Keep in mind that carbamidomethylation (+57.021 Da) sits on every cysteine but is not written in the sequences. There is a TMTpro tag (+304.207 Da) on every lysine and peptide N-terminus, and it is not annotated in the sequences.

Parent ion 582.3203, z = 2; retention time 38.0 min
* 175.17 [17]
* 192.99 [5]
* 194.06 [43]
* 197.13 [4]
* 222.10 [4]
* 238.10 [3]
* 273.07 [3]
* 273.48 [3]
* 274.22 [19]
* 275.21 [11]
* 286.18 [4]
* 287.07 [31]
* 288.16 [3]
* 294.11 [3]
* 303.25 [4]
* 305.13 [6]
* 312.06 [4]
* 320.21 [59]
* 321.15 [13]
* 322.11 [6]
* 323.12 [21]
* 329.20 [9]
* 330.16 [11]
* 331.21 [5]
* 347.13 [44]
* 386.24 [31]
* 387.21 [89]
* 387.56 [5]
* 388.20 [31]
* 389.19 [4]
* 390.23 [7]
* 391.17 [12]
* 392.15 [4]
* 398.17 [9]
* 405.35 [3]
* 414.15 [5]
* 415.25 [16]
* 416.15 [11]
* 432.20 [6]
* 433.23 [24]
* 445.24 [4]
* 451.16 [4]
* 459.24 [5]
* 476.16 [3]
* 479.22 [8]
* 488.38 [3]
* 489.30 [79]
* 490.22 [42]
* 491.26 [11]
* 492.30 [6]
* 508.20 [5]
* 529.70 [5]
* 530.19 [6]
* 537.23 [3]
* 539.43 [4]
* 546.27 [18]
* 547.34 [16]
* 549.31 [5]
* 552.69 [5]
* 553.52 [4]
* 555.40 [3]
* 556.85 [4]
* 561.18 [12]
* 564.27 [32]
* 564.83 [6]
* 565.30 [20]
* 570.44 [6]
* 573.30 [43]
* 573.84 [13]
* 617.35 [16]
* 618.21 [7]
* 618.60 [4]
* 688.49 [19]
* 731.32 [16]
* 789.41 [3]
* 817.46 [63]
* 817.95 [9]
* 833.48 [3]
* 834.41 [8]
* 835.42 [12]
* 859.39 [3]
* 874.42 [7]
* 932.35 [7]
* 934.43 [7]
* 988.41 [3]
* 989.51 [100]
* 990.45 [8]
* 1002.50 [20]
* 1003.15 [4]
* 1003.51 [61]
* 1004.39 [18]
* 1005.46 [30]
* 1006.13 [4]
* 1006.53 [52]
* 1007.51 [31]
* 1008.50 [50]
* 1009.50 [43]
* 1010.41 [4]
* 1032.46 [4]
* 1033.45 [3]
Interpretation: QLAAEGDR
How sure: almost certain
Modifications: only the fixed ones
Monoisotopic mass: 1162.6267 Da
Precursor mass error: -0.6 ppm
Share of listed intensity explained: 27%
Bonds covered: 7 of 7
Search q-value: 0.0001
From protein: DNA 3'-5' helicase (KY5_6030c, A0A291QHL9)
Position in protein: 121-128
Order not shown by the fragments: none
Annotation:
- 175.17: y1
- 273.07: y2-NH3
- 274.22: y5++
- 329.20: y3-H2O
- 330.16: y3-NH3
- 347.13: y3
- 405.35: a1
- 433.23: b1
- 459.24: y4-NH3
- 476.16: y4
- 530.19: y5-NH3
- 546.27: b2
- 573.30: precursor-H2O++
- 617.35: b3
- 688.49: b4
- 731.32: y7
- 817.46: b5
- 874.42: b6
- 989.51: b7
- 990.45: b7 iso1

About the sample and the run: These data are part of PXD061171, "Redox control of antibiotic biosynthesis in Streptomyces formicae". The sample originates from Streptomyces formicae. The sample: material: whole-cell biomass; medium: SFM agar; time: 5 days growth. Proteins were digested with trypsin. The mass spectrometer used was Orbitrap Eclipse, with CID as the fragmentation method. The fragment scans are low resolution (about ±0.5 m/z).